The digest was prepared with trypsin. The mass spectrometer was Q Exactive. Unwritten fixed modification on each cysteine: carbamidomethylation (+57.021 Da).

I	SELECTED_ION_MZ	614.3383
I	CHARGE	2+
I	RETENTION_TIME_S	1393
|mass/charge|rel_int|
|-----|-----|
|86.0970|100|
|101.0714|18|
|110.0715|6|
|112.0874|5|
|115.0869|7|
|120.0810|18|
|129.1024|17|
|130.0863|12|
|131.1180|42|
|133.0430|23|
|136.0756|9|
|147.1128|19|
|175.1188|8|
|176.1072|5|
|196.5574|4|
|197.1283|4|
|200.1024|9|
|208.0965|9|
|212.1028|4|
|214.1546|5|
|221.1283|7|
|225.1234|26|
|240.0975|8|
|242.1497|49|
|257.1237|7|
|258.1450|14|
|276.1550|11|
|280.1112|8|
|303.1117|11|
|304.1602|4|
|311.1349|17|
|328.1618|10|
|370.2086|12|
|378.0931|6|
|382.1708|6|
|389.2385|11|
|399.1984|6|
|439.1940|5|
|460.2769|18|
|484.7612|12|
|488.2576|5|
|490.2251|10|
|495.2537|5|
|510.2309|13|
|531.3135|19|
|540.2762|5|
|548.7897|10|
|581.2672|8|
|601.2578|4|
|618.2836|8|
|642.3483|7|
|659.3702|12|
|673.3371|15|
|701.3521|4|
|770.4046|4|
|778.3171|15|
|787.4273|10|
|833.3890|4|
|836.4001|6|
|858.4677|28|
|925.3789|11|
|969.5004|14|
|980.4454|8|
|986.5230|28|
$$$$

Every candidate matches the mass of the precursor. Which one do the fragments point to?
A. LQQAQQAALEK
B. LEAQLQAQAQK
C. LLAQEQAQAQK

Candidate A: LQQAQQAALEK.

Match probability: 0.99
Identified fragments:
147.1128: y1
276.1550: y2
389.2385: y3
460.2769: y4
531.3135: y5
659.3702: y6
787.4273: y7
858.4677: y8
986.5230: y9
242.1497: b2
370.2086: b3
129.1024: y1-H2O
130.0863: y1-NH3
258.1450: y2-H2O
642.3483: y6-NH3
770.4046: y7-NH3
969.5004: y9-NH3
484.7612: y9-H2O 2+
548.7897: y10-H2O 2+
225.1234: b2-NH3
214.1546: a2
200.1024: int(QA)
257.1237: int(QQ)
328.1618: int(QQA)
399.1984: int(AQQA)
86.0970: Imm-L/I
101.0714: Imm-Q
Further peaks fit a co-eluting peptide: AACFCQGEER/2 at m/z 614.25, with y1 175.1188, b3 303.1117, y2 304.1602, y4 490.2251, y5 618.2836, y6 778.3171, y7 925.3789